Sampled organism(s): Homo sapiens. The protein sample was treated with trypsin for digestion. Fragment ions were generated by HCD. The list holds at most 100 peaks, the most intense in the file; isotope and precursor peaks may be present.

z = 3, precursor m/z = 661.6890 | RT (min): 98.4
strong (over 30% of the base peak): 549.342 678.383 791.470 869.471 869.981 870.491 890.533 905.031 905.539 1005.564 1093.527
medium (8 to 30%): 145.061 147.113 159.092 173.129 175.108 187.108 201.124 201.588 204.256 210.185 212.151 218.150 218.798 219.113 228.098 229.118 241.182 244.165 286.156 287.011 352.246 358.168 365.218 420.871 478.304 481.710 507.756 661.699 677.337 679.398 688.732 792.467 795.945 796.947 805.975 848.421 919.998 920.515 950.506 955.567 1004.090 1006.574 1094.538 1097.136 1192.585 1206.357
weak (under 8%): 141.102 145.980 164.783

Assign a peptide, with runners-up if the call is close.
1. [Carbamyl]-TTFTRSQLDVLEALFAK (almost certain)

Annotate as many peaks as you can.
145.061 b1, 147.113 y1, 201.124 y2-NH3, 218.150 y2, 219.113 int(FA), 228.098 b2-H2O, 229.118 int(LD), 365.218 y3, 478.304 y4, 549.342 y5, 678.383 y6, 791.470 y7, 792.467 y7 M+1, 795.945 y14++, 869.471 y15++, 890.533 y8, 919.998 y16++, 1005.564 y9, 1006.574 y9 M+1, 1093.527 b9, 1094.538 b9 M+1, 1192.585 b10